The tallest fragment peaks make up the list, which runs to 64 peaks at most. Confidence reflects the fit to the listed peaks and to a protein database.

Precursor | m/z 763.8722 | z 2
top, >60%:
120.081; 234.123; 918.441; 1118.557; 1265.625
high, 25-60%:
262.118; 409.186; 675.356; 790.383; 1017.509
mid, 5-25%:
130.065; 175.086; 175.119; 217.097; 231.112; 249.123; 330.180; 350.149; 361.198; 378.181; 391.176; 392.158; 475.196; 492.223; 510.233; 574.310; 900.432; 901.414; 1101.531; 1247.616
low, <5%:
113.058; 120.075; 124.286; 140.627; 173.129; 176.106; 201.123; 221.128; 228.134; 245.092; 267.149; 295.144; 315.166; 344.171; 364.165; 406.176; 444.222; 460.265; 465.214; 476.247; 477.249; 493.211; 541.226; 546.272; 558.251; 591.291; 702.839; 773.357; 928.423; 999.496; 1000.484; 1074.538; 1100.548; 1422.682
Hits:
- NFFTVQDTNVWR, probability 99%
Elemental formula: C70H99N19O20; Calculated monoisotopic mass: 1525.7314 Da; Error: -1.0 ppm; Matched intensity: 89%; Bond coverage: 10 of 11; Order not shown by the fragments: N1-F2
Fragment assignments:
120.08: imm(F)
173.13: int TV-CO
175.12: y1
201.12: int TV
221.13: int FT-CO
228.13: int VQ
231.11: int FT-H2O
234.12: a2
245.09: b2-NH3
249.12: int FT
262.12: b2
267.15: int FF-CO
295.14: int FF
315.17: int TNV
344.17: y2-NH3
361.20: y2
391.18: b3-H2O
392.16: b3-NH3
409.19: b3
460.27: y3
476.25: int FTVQ
492.22: b4-H2O
493.21: b4-NH3
510.23: b4
574.31: y4
591.29: b5-H2O
675.36: y5
773.36: y6-NH3
790.38: y6
900.43: y7-H2O
901.41: y7-NH3
918.44: y7
999.50: y8-H2O
1000.48: y8-NH3
1017.51: y8
1100.55: y9-H2O
1101.53: y9-NH3
1118.56: y9
1247.62: y10-H2O
1265.63: y10

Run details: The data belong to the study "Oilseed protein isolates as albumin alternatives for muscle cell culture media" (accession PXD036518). Sample details: organism: Brassica napus; material: rapeseed protein isolate; extract: alkaline extraction, acid precipitation, soluble at pH 7.2, ultrafiltration 3 kDa. The peptides result from digestion with trypsin. Instrument used: Orbitrap Exploris 480. Fragmentation used: HCD.